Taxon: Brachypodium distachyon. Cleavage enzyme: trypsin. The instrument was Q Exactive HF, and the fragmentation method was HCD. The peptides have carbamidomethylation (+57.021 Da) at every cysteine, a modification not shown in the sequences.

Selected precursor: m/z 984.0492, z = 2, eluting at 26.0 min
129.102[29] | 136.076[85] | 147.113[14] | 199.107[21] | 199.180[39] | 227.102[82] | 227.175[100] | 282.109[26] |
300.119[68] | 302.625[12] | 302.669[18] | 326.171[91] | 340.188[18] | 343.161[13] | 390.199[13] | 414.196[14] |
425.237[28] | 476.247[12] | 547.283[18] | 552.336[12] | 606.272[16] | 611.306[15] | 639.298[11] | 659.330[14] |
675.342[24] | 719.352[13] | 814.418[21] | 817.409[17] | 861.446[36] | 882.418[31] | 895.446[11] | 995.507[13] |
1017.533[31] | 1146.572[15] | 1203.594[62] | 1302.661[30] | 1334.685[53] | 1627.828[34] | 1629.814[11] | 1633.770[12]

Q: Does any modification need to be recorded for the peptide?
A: No, none to report.

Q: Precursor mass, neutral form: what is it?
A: 1966.084 Da; that is (m/z − 1.00728) times 2.

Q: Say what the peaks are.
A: y1 at 147.113 | y4 at 476.247 | y5 at 547.283 | y6 at 675.342 | y8 at 861.446 | y10 at 1017.533 | y11 at 1146.572 | y12 at 1203.594 | y13 at 1302.661 | y16 at 1627.828 | y16++ at 814.418 | b2 at 227.175 | y1-H2O at 129.102 | a2 at 199.180 | internal PEV at 326.171 | internal IPE at 340.188 | internal VGEG at 343.161 | internal PEVV at 425.237 | internal PEVVGE at 611.306

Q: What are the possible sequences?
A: LLIPEVVGEGVSVQANTNK (confidence 99%)

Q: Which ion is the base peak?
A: The m/z 227.175 peak is b2, meaning the first 2 residues (LL), charge 1+.

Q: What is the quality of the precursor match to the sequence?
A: A theoretical m/z of 984.0440 puts the error at +5.3 ppm.

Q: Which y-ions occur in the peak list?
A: y1, y4, y5, y6, y8, y10, y11, y12, y13 and y16.